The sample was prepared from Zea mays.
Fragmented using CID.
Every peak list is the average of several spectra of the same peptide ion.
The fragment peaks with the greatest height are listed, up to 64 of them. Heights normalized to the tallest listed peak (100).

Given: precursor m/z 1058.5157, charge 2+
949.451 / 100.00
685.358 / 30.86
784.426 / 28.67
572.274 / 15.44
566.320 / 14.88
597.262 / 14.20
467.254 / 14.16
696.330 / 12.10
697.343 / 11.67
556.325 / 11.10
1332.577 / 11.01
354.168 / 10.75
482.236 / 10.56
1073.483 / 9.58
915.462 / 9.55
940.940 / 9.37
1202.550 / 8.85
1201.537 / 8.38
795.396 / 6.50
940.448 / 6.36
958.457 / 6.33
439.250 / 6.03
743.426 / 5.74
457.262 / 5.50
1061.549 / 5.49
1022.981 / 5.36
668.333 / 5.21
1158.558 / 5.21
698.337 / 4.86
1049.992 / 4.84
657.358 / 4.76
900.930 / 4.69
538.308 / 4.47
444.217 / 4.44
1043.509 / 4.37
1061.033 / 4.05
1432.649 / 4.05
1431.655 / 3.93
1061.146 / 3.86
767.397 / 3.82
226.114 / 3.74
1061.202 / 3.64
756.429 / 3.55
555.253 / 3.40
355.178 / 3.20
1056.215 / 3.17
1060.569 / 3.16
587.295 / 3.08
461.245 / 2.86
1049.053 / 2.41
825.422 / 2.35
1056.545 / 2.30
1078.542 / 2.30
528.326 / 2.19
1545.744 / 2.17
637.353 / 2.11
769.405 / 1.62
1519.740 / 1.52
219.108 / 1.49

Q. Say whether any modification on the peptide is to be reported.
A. No, nothing to report.

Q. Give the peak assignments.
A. 482.236 y4, 597.262 y5 +D, 696.330 y6 +V, 795.396 y7 +V, 958.457 y8 +Y, 1073.483 y9 +D, 1201.537 y10 +Q, 1332.577 y11 +M, 1431.655 y12 +V, 900.930 y15(2+) +QQL, 949.451 y16(2+) +P, 1022.981 y17(2+) +F, 219.108 b2 +AF, 444.217 b4 +PQ, 572.274 b5 +Q, 685.358 b6 +L, 784.426 b7 +V, 915.462 b8 +M, 1519.740 b13, 940.448 y8-H2O, 940.940 y16-NH3(2+), 555.253 b5-NH3, 668.333 b6-NH3, 767.397 b7-NH3, 657.358 a6, 756.429 a7, 1049.992 parent-NH3(2+), 226.114 internal PQ, 354.168 internal PQQ, 467.254 internal PQQL, 566.320 internal PQQLV, 355.178 internal PQQ iso1, 1202.550 y10 iso1, 1432.649 y12 iso1

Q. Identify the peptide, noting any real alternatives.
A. AFPQQLVMQDYVVDGFMK (99%)

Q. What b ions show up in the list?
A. b2, b4, b5, b6, b7, b8 and b13.

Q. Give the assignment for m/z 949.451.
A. You are looking at y16(2+) at m/z 949.451, which corresponds to the last 16 residues (PQQLVMQDYVVDGFMK), charge 2+.

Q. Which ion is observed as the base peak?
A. At m/z 949.451 the ion is y16(2+), which denotes the last 16 residues (PQQLVMQDYVVDGFMK), charge 2+.

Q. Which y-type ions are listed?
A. y4, y5, y6, y7, y8, y9, y10, y11, y12, y15, y16 and y17.